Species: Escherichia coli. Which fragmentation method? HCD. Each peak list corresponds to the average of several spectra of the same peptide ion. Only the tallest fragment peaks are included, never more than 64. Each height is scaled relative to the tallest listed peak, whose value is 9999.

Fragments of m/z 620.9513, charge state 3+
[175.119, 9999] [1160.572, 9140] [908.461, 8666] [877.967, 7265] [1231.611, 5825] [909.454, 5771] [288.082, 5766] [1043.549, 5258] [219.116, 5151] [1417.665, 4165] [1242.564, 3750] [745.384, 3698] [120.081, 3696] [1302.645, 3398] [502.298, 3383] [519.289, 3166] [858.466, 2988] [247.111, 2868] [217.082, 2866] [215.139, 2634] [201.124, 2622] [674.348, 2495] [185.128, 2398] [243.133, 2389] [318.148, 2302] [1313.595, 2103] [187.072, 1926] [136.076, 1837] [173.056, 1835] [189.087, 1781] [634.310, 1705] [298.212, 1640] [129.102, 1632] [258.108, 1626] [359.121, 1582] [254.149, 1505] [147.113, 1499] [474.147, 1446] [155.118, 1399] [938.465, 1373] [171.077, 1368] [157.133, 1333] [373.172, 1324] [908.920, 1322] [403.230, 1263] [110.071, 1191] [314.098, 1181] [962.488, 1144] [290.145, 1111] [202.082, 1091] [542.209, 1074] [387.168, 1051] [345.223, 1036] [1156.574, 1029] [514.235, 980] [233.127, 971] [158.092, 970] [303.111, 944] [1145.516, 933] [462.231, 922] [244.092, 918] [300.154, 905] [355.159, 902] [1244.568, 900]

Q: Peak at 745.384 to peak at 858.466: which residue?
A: The gap comes to 113.082. The residue that fits is leucine or isoleucine (L/I), residue mass 113.084.

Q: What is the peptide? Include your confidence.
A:
1) GDDIDAAC(cam)GQLAGDVIDR | secure

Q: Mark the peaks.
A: [(158.092, "y(1)-17"), (173.056, "b(2)"), (175.119, "y(1)"), (244.092, "int(AGD)"), (258.108, "int(DAA)"), (288.082, "b(3)"), (290.145, "y(2)"), (300.154, "int(IDA)"), (303.111, "int(AAC(cam))"), (403.230, "y(3)"), (502.298, "y(4)"), (674.348, "y(6)"), (745.384, "y(7)"), (858.466, "y(8)"), (1043.549, "y(10)")]

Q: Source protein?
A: Dual-specificity RNA methyltransferase RlmN (rlmN, P36979), residues 348 to 365.

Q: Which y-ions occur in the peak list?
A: y1, y2, y3, y4, y6, y7, y8 and y10.